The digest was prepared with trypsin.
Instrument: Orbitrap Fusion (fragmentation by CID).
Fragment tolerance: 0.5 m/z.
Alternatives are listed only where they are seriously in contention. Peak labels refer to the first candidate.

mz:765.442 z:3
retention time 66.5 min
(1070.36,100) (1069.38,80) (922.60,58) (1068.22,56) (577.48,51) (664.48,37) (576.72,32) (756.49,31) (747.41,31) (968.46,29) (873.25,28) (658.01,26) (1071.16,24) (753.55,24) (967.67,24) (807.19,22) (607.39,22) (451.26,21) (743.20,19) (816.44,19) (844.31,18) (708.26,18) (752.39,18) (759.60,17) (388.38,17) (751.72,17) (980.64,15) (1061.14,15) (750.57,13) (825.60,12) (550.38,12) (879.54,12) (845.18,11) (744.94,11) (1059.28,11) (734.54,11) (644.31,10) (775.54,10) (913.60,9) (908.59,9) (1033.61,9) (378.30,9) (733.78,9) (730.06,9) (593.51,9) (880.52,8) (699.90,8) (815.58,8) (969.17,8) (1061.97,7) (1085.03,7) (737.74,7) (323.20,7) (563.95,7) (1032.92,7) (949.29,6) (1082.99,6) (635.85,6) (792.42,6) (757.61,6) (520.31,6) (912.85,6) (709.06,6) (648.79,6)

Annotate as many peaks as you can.
b13++ (922.60); y4 (664.48); b12++ (873.25); b7++ (658.01); y3 (607.39); y1 (451.26); b10++ (816.44); b11++ (844.31); b8++ (708.26); b9++ (752.39); prec-H2O+++ (759.60); y7 (980.64); y2 (550.38); y6 (879.54); y5-NH3 (775.54); b13-H2O++ (913.60); y6 isotope (880.52); b1 (737.74); b5++ (563.95); y5 (792.42); b4++ (520.31)

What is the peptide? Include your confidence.
(tmtpro)-K(tmtpro)QSSSSTTSQGGVK(tmtpro) (99%)